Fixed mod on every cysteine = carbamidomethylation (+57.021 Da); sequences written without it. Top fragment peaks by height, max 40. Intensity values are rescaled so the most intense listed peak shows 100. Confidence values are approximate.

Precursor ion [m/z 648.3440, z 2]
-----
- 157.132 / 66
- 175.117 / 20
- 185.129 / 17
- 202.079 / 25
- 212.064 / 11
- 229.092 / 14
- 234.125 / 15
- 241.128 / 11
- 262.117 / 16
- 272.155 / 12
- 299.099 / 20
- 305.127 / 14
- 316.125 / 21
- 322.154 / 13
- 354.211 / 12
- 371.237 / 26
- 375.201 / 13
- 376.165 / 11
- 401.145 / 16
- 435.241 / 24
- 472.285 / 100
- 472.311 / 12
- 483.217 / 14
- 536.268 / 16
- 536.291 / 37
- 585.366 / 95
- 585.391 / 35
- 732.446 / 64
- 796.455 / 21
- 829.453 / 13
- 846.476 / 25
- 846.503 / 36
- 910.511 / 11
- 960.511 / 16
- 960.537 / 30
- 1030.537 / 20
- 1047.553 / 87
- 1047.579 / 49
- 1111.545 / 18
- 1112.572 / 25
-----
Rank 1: AISNNFLTLM(ox)R (prob. 99%)
Molecular formula: C56H94N16O17S
Calculated monoisotopic mass: 1294.6704 Da
Matched intensity: 41%
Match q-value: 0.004
Neutral mass: 1294.673 Da
Residues whose order the peaks leave open: A1-I2, S3-L7
Ion assignments:
* 157.132 = a2
* 175.117 = y1
* 185.129 = b2
* 305.127 = y2-NH3
* 316.125 = internal-SNN
* 322.154 = y2
* 375.201 = internal-NFL
* 376.165 = internal-NNF
* 435.241 = y3
* 472.285 = y4-CH4SO
* 483.217 = b5-NH3
* 536.291 = y4
* 1047.553 = y9-CH4SO
* 1111.545 = y9

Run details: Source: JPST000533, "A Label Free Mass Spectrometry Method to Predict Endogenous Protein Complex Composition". Source species: Arabidopsis thaliana. Digest: trypsin.